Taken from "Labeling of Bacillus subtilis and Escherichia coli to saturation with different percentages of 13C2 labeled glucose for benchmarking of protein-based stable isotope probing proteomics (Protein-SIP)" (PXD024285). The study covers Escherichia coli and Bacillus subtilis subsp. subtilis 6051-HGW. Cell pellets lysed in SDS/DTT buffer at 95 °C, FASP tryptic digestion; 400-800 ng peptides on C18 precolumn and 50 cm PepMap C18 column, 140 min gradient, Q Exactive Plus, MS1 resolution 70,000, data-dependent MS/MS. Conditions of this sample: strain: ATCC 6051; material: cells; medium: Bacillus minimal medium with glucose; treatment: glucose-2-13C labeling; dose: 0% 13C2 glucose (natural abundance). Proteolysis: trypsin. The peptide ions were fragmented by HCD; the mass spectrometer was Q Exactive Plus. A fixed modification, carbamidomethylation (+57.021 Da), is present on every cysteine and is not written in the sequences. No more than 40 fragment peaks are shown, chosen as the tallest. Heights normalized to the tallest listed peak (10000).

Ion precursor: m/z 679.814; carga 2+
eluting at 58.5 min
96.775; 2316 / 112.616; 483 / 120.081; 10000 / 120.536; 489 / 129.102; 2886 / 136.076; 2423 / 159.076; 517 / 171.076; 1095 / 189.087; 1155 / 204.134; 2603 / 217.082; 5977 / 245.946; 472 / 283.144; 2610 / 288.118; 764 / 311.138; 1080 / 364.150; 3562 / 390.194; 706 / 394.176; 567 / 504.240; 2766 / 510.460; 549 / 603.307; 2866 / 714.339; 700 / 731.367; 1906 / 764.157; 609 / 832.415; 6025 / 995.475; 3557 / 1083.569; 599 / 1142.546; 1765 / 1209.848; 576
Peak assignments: imm(F) = 120.081 | y8 = 832.415 | b2 = 217.082 | b3 = 364.150 | y9 = 995.475 | y1-18 = 129.102 | y6 = 603.307 | y5 = 504.240 | internal-FY-28 = 283.144 | y2 = 204.134 | imm(Y) = 136.076 | y7 = 731.367 | y10 = 1142.546 | a2 = 189.087 | internal-FY = 311.138 | y4 = 390.194 | y7-17 = 714.339
Likeliest peptide: TDFYTQVNADGK - 99%
PTMs: none
Monoisotopic mass: 1357.6150 Da
Explained intensity: 85%
Bond coverage: 8 of 11
Precursor neutral mass: 1357.613 Da